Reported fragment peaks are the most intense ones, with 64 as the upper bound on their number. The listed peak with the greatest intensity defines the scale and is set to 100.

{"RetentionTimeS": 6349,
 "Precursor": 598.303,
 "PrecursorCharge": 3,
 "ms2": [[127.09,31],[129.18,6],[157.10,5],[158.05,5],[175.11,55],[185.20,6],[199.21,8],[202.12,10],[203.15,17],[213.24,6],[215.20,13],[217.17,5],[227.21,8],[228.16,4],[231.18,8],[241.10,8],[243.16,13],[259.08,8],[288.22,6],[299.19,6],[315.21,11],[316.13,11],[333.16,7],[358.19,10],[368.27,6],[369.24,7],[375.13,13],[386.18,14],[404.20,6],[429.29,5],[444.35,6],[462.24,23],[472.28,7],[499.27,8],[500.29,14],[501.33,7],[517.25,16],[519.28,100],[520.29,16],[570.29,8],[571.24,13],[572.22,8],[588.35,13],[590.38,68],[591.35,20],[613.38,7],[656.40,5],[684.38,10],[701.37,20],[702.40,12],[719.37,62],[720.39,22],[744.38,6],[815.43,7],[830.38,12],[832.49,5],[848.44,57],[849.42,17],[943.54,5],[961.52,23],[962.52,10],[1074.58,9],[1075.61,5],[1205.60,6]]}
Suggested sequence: AMSNIAMLLEEAGSSLR - 0.99
Formula: C74H129N21O26S2
Matched intensity: 72%
Backbone bonds with an ion: 12 of 16
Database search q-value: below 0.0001
Order not shown by the fragments: A1-M2, S3-N4, M7-L8
Assigned peaks: y1-H2O at 157.10; y1-NH3 at 158.05; y1 at 175.11; b2 at 203.15; y2 at 288.22; y3-NH3 at 358.19; y3 at 375.13; b4-H2O at 386.18; b4 at 404.20; y4-H2O at 444.35; y4 at 462.24; y9-H2O++ at 472.28; b5-H2O at 499.27; b5-NH3 at 500.29; b5 at 517.25; y5 at 519.28; y5 isotope at 520.29; b6-H2O at 570.29; b6-NH3 at 571.24; b6 at 588.35; y6 at 590.38; y6 isotope at 591.35; b7-H2O or y7-H2O at 701.37; y7 or b7 at 719.37; b8-NH3 at 815.43; y8-H2O at 830.38; b8 at 832.49; y8 at 848.44; y8 isotope at 849.42; y9-H2O at 943.54; y9 at 961.52; y9 isotope at 962.52; y10 or b10 at 1074.58; y11 at 1205.60

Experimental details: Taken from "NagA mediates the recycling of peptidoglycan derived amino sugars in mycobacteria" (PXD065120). Source species: Mycolicibacterium smegmatis. Sample conditions: material: whole cells; medium: Middlebrook 7H9; time: mid-exponential phase (OD600 0.8); genotype: wild type. Protease used: trypsin. Run on Orbitrap Fusion. MS2 resolution: low (0.5 m/z tolerance).